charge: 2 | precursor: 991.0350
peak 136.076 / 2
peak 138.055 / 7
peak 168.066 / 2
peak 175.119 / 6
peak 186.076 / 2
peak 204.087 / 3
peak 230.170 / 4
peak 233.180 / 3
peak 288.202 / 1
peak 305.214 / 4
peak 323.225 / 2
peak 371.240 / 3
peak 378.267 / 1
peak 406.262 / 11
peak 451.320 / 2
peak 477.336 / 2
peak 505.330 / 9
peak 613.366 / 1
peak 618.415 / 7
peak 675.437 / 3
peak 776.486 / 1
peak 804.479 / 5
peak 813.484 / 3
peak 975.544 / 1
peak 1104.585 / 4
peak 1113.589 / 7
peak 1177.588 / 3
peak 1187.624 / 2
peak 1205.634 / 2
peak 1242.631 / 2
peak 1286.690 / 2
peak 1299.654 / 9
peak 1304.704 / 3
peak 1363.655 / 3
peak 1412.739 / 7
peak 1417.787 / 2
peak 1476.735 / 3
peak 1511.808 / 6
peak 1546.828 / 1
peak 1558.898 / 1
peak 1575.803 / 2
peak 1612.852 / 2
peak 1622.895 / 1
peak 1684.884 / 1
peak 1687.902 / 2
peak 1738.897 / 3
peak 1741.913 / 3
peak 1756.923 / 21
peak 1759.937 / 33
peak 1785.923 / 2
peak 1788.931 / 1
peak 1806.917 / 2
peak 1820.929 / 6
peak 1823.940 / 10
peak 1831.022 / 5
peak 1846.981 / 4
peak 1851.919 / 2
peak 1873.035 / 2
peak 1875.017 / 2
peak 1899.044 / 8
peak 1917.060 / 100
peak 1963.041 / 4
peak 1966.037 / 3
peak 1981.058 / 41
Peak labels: 175.119 y1 +R; 288.202 y2 +L; 1177.588 y10; 1363.655 y12 +GE; 1476.735 y13 +L; 1575.803 y14 +V; 406.262 b1 +[+304.2071]-T; 505.330 b2 +V; 618.415 b3 +L; 675.437 b4 +G; 804.479 b5 +E; 975.544 b7 +GN; 1104.585 b8 +E; 1205.634 b9 +T; 1304.704 b10 +V; 1417.787 b11 +I; 1546.828 b12 +E; 371.240 y3-64; 613.366 y5-64; 813.484 y7-64; 1113.589 y10-64; 1242.631 y11-64; 1299.654 y12-64; 1412.739 y13-64; 1511.808 y14-64; 1187.624 b9-18; 1286.690 b10-18; 1788.931 b14-18; 378.267 a1; 477.336 a2; 776.486 a5; 1981.058 p; 305.214 intact tag
ID: [+304.2071]-TVLGEGNETVIEM[+15.9949]LR
Confidence: very strong
Next best: none close
Modifications: a TMTpro tag on the N-terminus and oxidation on M13
Monoisotopic mass: 1980.0522 Da
Mass error: +1.6 ppm
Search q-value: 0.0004
From protein: Isoleucine--tRNA ligase, mitochondrial (IARS2, A0A9F2WAB4)
Species: Python bivittatus
Order not fixed by the main ion series: G6-N7

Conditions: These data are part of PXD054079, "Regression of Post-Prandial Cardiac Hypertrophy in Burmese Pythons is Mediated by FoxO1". The biological source of the sample is Python bivittatus. Sample details: material: heart ventricle tissue; mixed: pooled feeding timepoints (TMT multiplex). The protease here was trypsin. Which instrument? Q Exactive HF-X. Note that fragments of known charge are reported as if singly charged.